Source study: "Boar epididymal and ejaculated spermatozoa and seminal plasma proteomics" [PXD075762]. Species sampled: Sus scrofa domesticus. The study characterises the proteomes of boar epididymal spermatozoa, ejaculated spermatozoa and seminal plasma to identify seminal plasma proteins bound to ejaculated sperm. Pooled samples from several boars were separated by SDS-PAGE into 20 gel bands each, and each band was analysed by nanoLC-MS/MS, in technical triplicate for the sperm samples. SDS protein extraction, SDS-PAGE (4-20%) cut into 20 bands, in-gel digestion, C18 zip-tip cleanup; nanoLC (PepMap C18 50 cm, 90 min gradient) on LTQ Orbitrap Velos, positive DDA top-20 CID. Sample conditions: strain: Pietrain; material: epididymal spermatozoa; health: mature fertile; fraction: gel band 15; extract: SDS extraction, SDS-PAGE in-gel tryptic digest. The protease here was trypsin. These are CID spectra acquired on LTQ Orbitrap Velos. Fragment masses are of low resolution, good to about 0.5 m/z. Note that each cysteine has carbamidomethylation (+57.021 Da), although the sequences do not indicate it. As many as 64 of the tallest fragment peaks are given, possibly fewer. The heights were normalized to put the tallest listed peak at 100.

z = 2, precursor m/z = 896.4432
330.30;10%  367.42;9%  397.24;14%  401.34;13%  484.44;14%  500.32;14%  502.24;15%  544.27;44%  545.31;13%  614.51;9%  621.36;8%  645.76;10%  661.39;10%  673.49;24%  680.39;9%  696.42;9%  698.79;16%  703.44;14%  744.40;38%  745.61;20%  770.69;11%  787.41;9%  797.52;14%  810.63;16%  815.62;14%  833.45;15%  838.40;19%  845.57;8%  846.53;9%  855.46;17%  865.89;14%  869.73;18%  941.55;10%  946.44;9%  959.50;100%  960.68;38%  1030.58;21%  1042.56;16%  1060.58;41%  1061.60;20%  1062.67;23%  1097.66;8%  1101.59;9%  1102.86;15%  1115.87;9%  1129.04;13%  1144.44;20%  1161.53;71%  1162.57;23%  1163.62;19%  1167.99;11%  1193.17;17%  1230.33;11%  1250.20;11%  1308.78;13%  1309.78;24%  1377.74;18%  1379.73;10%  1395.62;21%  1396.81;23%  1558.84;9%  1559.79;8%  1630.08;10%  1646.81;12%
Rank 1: LAVLSFTTGGTAEM(+15.99)YSK
Confidence: 0.99
Could also be: none in contention
PTMs: oxidation on M14; Formula: C79H126N18O27S; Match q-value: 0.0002; Measured neutral mass: 1790.872 Da
Peak identities:
330.30;10%(?)  367.42;9%(?)  397.24;14%(y3 or b4)  401.34;13%(?)  484.44;14%(b5)  500.32;14%(?)  502.24;15%(?)  544.27;44%(y4)  545.31;13%(y4 isotope)  614.51;9%(?)  621.36;8%(?)  645.76;10%(?)  661.39;10%(?)  673.49;24%(?)  680.39;9%(?)  696.42;9%(?)  698.79;16%(?)  703.44;14%(?)  744.40;38%(y6)  745.61;20%(?)  770.69;11%(?)  787.41;9%(?)  797.52;14%(?)  810.63;16%(?)  815.62;14%(?)  833.45;15%(b8)  838.40;19%(?)  845.57;8%(y7)  846.53;9%(?)  855.46;17%(?)  865.89;14%(?)  869.73;18%(?)  941.55;10%(?)  946.44;9%(?)  959.50;100%(y9)  960.68;38%(y9 isotope)  1030.58;21%(b11-H2O)  1042.56;16%(?)  1060.58;41%(y10)  1061.60;20%(y10 isotope)  1062.67;23%(?)  1097.66;8%(?)  1101.59;9%(b12-H2O)  1102.86;15%(?)  1115.87;9%(?)  1129.04;13%(?)  1144.44;20%(?)  1161.53;71%(y11)  1162.57;23%(y11 isotope)  1163.62;19%(?)  1167.99;11%(?)  1193.17;17%(?)  1230.33;11%(?)  1250.20;11%(?)  1308.78;13%(?)  1309.78;24%(?)  1377.74;18%(b14-H2O)  1379.73;10%(?)  1395.62;21%(y13)  1396.81;23%(y13 isotope)  1558.84;9%(b15)  1559.79;8%(b15 isotope)  1630.08;10%(?)  1646.81;12%(?)